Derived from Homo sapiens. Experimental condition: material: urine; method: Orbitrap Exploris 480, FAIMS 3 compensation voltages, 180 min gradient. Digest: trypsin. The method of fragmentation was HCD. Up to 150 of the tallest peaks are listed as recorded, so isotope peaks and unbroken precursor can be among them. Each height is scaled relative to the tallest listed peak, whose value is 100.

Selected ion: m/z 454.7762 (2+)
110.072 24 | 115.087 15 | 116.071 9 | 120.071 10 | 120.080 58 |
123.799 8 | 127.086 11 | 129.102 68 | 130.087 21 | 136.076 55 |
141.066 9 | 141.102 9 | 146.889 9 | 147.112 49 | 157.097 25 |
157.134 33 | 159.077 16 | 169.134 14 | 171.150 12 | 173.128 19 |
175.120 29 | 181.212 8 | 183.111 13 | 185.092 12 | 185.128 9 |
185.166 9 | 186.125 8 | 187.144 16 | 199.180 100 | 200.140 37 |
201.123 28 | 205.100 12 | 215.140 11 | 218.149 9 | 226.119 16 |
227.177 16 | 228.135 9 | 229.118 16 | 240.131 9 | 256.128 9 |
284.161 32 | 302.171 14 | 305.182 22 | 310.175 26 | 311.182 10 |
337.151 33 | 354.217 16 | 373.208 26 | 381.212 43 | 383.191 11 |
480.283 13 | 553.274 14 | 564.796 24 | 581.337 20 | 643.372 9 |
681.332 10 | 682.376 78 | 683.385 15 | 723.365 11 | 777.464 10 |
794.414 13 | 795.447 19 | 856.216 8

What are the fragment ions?
m/z 147.112: y1
m/z 310.175: y2
m/z 381.212: y3
m/z 480.283: y4
m/z 581.337: y5
m/z 682.376: y6
m/z 795.447: y7
m/z 227.177: b2
m/z 129.102: y1-H2O
m/z 130.087: y1-NH3
m/z 777.464: y7-H2O
m/z 199.180: a2
m/z 284.161: internal-TTV-H2O
m/z 302.171: internal-TTV
m/z 373.208: internal-TTVA
m/z 136.076: imm. Y
m/z 311.182: y2 13C
m/z 683.385: y6 13C

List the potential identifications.
LLTTVAYK
Chance of being right: 99%

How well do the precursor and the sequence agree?
Error in ppm: 0.0 (calculated m/z 454.7762).

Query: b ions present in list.
b2.

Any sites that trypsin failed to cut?
There are none.

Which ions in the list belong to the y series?
y1, y2, y3, y4, y5, y6 and y7.